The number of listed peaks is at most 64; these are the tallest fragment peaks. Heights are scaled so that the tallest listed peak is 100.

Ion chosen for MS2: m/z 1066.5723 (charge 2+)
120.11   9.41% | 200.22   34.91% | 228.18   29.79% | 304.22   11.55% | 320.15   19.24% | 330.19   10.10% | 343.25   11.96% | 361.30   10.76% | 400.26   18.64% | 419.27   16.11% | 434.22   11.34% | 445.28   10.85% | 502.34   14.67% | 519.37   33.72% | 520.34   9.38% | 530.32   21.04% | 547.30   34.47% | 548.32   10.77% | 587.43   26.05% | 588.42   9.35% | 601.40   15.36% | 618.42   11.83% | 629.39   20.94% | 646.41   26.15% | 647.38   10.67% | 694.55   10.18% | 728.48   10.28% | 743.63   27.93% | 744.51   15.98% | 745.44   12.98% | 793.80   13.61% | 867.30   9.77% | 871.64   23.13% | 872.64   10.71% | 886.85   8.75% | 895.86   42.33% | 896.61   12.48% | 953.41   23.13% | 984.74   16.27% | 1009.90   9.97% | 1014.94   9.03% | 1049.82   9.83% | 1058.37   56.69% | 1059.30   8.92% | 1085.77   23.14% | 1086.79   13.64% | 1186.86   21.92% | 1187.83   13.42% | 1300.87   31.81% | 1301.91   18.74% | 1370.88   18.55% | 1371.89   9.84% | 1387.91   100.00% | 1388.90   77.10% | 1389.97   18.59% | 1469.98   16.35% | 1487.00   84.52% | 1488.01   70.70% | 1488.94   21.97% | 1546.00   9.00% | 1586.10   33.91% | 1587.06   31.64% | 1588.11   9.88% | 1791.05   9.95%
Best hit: NLDGFVVSNTTIQRPETLK [0.99]
Modified residues: none
Precursor error: +1.3 ppm
Matched intensity: 79%
Bonds covered: 15 of 18
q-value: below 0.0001
Source protein: Dihydroorotate dehydrogenase (quinone), mitochondrial (TGME49_210790, A0A125YJK1)
Taxon: Toxoplasma gondii
Fragment assignments:
120.11   9.41% (imm F) | 200.22   34.91% (a2) | 228.18   29.79% (b2) | 304.22   11.55% (unknown) | 320.15   19.24% (unknown) | 330.19   10.10% (unknown) | 343.25   11.96% (b3) | 361.30   10.76% (y3) | 400.26   18.64% (b4) | 419.27   16.11% (unknown) | 434.22   11.34% (unknown) | 445.28   10.85% (unknown) | 502.34   14.67% (unknown) | 519.37   33.72% (a5) | 520.34   9.38% (unknown) | 530.32   21.04% (b5-NH3) | 547.30   34.47% (b5) | 548.32   10.77% (b5 isotope) | 587.43   26.05% (y5) | 588.42   9.35% (y5 isotope) | 601.40   15.36% (unknown) | 618.42   11.83% (a6) | 629.39   20.94% (b6-NH3) | 646.41   26.15% (b6) | 647.38   10.67% (b6 isotope) | 694.55   10.18% (y12 2+) | 728.48   10.28% (b7-NH3) | 743.63   27.93% (y6) | 744.51   15.98% (y6 isotope) | 745.44   12.98% (unknown) | 793.80   13.61% (y14 2+) | 867.30   9.77% (y15 2+) | 871.64   23.13% (y7) | 872.64   10.71% (y7 isotope) | 886.85   8.75% (y16-H2O 2+ or b16 2+) | 895.86   42.33% (y16 2+) | 896.61   12.48% (unknown) | 953.41   23.13% (y17 2+) | 984.74   16.27% (y8) | 1009.90   9.97% (y18 2+) | 1014.94   9.03% (unknown) | 1049.82   9.83% (unknown) | 1058.37   56.69% (unknown) | 1059.30   8.92% (unknown) | 1085.77   23.14% (y9) | 1086.79   13.64% (y9 isotope) | 1186.86   21.92% (y10) | 1187.83   13.42% (y10 isotope) | 1300.87   31.81% (y11) | 1301.91   18.74% (y11 isotope) | 1370.88   18.55% (y12-NH3) | 1371.89   9.84% (y12-NH3 isotope) | 1387.91   100.00% (y12) | 1388.90   77.10% (y12 isotope) | 1389.97   18.59% (unknown) | 1469.98   16.35% (y13-NH3) | 1487.00   84.52% (y13) | 1488.01   70.70% (y13 isotope) | 1488.94   21.97% (unknown) | 1546.00   9.00% (b14) | 1586.10   33.91% (y14) | 1587.06   31.64% (y14 isotope) | 1588.11   9.88% (unknown) | 1791.05   9.95% (unknown)

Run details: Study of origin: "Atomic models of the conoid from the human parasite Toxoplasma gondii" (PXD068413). The sample material stems from Toxoplasma gondii. Protease used: trypsin. Instrument | Orbitrap Eclipse. Fragments were measured at unit resolution, so match them within 0.5 m/z.